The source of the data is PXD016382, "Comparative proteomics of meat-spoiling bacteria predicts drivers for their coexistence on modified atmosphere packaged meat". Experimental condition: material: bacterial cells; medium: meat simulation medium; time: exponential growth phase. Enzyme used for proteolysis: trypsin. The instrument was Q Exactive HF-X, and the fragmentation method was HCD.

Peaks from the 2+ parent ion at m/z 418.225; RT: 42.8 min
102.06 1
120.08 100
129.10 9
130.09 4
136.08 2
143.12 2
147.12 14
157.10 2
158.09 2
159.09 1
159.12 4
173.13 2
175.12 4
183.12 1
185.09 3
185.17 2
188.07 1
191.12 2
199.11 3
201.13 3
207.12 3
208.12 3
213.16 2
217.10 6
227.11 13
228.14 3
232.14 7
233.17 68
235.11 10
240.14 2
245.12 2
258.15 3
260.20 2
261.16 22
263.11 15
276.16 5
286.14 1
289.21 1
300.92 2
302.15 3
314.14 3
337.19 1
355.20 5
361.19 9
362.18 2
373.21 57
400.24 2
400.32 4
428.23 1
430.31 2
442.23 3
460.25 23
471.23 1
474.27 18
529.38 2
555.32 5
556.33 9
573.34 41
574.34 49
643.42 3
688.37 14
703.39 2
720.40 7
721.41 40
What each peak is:
102.06: imm. E
120.08: imm. F
158.09: y1-NH3
175.12: y1
232.14: y2
235.11: a2
263.11: b2
361.19: y3
362.18: b3
474.27: y4
573.34: y5
688.37: y6
Match: FDVLEGR
Est. probability: 99%
Also possible: nothing close
PTMs: none; Explained intensity: 35%; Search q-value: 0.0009; Species: Brochothrix thermosphacta; Residues the ladder does not order: none